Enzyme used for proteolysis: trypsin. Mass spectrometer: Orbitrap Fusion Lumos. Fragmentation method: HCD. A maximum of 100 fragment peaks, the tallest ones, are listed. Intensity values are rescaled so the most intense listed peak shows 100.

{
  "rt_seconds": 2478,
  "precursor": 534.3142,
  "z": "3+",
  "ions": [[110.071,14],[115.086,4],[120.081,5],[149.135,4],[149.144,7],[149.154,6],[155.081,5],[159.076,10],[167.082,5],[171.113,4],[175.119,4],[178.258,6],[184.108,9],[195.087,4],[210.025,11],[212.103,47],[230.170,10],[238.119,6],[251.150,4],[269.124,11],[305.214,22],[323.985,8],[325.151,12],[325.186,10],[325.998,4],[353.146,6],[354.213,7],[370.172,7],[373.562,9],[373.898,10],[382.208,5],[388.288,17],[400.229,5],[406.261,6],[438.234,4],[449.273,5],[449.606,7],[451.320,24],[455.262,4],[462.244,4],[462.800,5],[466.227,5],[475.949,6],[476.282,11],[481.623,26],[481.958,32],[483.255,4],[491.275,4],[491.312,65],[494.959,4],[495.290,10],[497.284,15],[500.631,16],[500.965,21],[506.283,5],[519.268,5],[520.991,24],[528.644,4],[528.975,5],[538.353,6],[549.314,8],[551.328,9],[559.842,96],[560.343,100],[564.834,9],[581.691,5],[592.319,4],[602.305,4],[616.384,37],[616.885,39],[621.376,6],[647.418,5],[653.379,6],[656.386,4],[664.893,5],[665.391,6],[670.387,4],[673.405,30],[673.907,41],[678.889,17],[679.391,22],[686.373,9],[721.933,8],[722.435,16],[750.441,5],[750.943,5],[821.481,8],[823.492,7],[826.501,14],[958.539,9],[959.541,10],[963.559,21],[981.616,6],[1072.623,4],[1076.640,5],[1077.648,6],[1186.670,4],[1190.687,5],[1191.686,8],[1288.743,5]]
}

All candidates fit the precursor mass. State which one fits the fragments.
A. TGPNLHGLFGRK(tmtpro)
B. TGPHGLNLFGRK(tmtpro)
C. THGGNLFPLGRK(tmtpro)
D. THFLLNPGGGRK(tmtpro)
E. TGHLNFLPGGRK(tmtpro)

It is A, TGPNLHGLFGRK(tmtpro). b and y ions matched in the spectrum: 13 for A, 7 for B, 2 for C, 3 for D and 4 for E.

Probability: 0.99
Peak labels: 560.343 [y7++ M+1] | 559.842 [y7++] | 491.312 [y6++] | 673.907 [y9++ M+1] | 616.885 [y8++ M+1] | 616.384 [y8++] | 481.958 [y10+++ M+1] | 673.405 [y9++] | 481.623 [y10+++] | 451.320 [y1] | 305.214 [intact tag] | 500.965 [y11+++ M+1] | 500.631 [y11+++] | 110.071 [imm H] | 269.124 [internal GPN] | 325.186 [internal PNL] | 159.076 [b2] | 551.328 [y7-NH3++] | 721.933 [y10++] | 449.606 [y9+++ M+1] | 370.172 [b4] | 665.391 [y9-NH3++ M+1] | 353.146 [b4-NH3] | 238.119 [b3-H2O] | 406.261 [y4++] | 981.616 [y6] | 120.081 [imm F] | 519.268 [internal PNLHG] | 466.227 [b5-NH3] | 647.418 [y3-NH3] | 750.943 [y11++ M+1] | 449.273 [y9+++] | 382.208 [internal GPNL] | 462.800 [y5++] | 664.893 [y9-NH3++] | 750.441 [y11++] | 483.255 [b5] | 455.262 [a5] | 462.244 [internal PNLH] | 602.305 [b6-H2O]